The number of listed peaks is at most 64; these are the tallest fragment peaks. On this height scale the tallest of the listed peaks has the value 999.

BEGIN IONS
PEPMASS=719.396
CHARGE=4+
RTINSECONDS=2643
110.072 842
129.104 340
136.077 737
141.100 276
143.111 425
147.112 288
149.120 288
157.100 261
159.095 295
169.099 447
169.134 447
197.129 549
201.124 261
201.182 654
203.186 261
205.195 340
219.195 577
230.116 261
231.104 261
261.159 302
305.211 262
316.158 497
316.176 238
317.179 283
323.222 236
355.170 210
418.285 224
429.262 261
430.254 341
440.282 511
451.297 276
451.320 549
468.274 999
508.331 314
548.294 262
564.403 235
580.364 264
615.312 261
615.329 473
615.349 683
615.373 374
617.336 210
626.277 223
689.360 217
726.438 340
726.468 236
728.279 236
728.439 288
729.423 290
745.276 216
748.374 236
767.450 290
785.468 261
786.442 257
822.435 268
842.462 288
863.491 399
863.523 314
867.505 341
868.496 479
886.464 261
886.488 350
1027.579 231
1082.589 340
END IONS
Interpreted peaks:
468.274	b1
110.072	imm(H)
136.077	imm(Y)
615.349	b2
451.320	y1
440.282	a1
868.496	b5-H2O
863.491	y5
886.488	b5
726.438	y4
508.331	y2
767.450	b4-H2O
728.439	b3
305.211	whole tag
Proposed peptides: {"(+304.21)-YFLGTPVMEPAFIIQHFAGK(+304.21)": "90%"}
Modified residues: an iTRAQ 8-plex tag on the N-terminus and an iTRAQ 8-plex tag on K20; Chemical formula: C124[13C]14H208N30[15N]2O32S; Calculated mass: 2873.5764 Da; Bonds covered: 8 of 19

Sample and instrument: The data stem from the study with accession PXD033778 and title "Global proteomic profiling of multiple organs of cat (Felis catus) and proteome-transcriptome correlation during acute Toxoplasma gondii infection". The sample comes from Felis catus. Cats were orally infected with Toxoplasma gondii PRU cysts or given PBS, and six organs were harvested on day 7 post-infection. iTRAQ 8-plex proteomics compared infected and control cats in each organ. Sample details: time: 7 days post-infection. The digestion used trypsin. Data were collected on TripleTOF 5600.